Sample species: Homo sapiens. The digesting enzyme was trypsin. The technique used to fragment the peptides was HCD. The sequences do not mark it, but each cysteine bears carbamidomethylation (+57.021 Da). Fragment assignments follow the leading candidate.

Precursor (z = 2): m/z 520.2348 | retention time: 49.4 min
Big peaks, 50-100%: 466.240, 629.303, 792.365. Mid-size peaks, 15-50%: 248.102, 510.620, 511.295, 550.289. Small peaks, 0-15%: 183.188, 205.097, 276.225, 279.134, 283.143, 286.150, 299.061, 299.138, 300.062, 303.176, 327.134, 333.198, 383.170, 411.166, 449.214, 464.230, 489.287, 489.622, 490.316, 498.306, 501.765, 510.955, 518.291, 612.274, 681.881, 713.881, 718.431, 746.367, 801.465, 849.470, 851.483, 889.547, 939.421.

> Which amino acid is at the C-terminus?
Residue: arginine (R).

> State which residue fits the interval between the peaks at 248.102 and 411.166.
The spacing comes out at 163.064. That corresponds to tyrosine (Y), residue mass 163.063.

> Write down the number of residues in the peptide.
7 residues in total.

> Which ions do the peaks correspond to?
* 303.176 = y2
* 466.240 = y3
* 629.303 = y4
* 792.365 = y5
* 248.102 = b2
* 411.166 = b3
* 286.150 = y2-NH3
* 449.214 = y3-NH3
* 612.274 = y4-NH3
* 383.170 = a3
* 299.138 = internal YY-CO
* 327.134 = internal YY

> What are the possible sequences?
[Carbamyl]-GFYYYQR
Chance of being right: 0.99
Competing matches: none

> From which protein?
Dynamin-like GTPase OPA1, mitochondrial (OPA1, O60313), residues 859 to 865.

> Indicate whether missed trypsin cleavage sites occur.
The peptide contains none.

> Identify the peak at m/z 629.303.
For m/z 629.303, the assignment is y4: the last 4 residues (YYQR), charge 1+.

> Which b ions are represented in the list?
b2 and b3.